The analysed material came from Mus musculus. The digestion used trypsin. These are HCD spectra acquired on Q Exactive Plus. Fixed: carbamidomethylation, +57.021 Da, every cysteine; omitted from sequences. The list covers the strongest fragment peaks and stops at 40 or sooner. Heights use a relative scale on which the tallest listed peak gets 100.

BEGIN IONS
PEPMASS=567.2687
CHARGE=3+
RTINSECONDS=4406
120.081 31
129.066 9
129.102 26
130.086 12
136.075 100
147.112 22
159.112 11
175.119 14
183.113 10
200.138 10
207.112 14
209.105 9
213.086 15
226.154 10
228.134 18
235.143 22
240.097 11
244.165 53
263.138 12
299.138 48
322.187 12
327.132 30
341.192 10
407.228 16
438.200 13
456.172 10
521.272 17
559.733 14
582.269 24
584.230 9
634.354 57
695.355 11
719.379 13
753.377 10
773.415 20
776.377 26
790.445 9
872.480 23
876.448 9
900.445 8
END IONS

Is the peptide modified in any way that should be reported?
No, nothing to report.

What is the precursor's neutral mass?
Computed: 1698.784 Da. Method: (m/z − 1.00728) × 3.

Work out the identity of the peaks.
* 129.102 = y1-H2O
* 130.086 = y1-NH3
* 136.075 = Y immonium
* 147.112 = y1
* 200.138 = LN-CO internal
* 213.086 = PD internal
* 226.154 = y2-H2O
* 228.134 = LN internal
* 244.165 = y2
* 299.138 = a2
* 327.132 = b2
* 407.228 = y3
* 456.172 = b3
* 521.272 = y4
* 584.230 = b4
* 634.354 = y5
* 773.415 = y7-NH3
* 790.445 = y7

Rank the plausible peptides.
1) YYEQPDNGVLNYPK | secure